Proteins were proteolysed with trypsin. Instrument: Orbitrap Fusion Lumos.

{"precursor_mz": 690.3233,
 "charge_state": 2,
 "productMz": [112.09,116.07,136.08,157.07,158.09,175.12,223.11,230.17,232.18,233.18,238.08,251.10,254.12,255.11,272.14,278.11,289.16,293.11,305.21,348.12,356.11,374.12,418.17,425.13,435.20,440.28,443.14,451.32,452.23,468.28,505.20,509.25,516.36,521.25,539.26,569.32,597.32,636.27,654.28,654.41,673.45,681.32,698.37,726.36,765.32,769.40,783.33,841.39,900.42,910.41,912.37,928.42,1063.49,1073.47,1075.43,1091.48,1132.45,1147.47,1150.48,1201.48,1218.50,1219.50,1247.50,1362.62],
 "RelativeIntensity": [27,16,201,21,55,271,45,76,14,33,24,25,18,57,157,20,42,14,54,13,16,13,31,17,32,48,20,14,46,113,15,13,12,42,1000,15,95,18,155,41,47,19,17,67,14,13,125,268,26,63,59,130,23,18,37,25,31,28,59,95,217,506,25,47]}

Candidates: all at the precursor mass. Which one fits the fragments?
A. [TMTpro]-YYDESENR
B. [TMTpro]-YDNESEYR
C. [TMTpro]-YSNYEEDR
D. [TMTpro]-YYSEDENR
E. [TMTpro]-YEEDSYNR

E. The number of matched b and y ions is 5 for A, 3 for B, 3 for C, 5 for D and 13 for E.

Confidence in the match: 99%
Fragment matches:
539.26,y4
175.12,y1
841.39,b4
136.08,Imm-Y
272.14,y2-NH3
654.28,y5
928.42,b5
783.33,y6
468.28,b1
597.32,b2
726.36,b3
910.41,b5-H2O
912.37,y7
158.09,y1-NH3
305.21,intact tag
440.28,a1
452.23,y3
223.11,int SY-CO
289.16,y2
521.25,y4-H2O
435.20,y3-NH3
112.09,Imm-R-NH3
900.42,a5
1091.48,b6
251.10,int SY
1063.49,a6
278.11,int YN
681.32,p-H2O 2+
1073.47,b6-H2O
636.27,y5-H2O
698.37,a3
356.11,int EED-H2O
569.32,a2
765.32,y6-H2O
374.12,int EED